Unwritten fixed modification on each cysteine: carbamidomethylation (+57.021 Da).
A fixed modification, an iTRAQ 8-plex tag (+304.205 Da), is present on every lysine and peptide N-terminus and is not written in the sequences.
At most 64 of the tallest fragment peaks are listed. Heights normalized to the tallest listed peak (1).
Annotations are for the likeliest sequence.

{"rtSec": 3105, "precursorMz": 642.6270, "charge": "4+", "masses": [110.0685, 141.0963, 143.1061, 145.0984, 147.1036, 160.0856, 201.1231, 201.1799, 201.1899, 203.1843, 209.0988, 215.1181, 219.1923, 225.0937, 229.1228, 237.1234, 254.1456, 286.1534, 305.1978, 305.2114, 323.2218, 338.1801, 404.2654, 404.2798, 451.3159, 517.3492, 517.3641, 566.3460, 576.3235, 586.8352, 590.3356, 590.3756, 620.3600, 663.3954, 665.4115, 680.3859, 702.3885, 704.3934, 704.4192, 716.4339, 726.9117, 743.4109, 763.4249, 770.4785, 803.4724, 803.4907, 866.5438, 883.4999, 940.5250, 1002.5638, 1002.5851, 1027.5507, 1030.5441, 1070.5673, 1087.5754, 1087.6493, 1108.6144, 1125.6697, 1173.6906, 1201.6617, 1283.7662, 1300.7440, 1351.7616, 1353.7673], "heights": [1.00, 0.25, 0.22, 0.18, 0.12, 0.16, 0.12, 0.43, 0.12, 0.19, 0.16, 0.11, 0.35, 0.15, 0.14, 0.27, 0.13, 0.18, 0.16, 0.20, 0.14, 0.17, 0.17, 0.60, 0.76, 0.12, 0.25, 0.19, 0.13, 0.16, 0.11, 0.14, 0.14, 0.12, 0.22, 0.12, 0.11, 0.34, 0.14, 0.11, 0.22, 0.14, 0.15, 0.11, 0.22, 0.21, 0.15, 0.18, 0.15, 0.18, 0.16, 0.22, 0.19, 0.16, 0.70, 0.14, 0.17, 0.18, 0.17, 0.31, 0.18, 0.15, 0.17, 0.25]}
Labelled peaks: immonium H (110.0685), y(1) (451.3159), b(1) (404.2798), b(3) (704.3934), b(9) (1353.7673), b(10)(2+) (726.9117), y(3) (665.4115), b(4) (803.4724), b(6) (1027.5507), intact tag (305.2114), y(2) (566.3460), int(LHS) (338.1801), b(7)-H2O (1108.6144), y(6) (1002.5851), b(5) (940.5250), b(8)(2+) (620.3600)
Rank 1: VWNVHSVLNVLHSLVDK, confident, 99%
PTMs: only the fixed ones
Theoretical neutral mass: 2566.4845 Da
Matched intensity: 36%
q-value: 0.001
Source protein: Eukaryotic translation initiation factor 3 subunit L (Eif3l, Q8QZY1)
Protein positions: 221-237
Order taken from the database: W2-N3, V7-L8, H12-L14

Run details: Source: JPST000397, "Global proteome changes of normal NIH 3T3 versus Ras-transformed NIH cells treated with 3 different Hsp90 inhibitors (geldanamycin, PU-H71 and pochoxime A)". Taxon: Mus musculus. Sample details: material: cultured fibroblast cells; time: 24 h treatment; medium: DMEM with 10% fetal bovine serum; mixed in run: normal NIH-3T3 and Ras-transformed NIH-3T3 cells treated with vehicle (DMSO), geldanamycin, PU-H71 or pochoxime A. The protein sample was treated with trypsin for digestion. Run on TripleTOF 5600.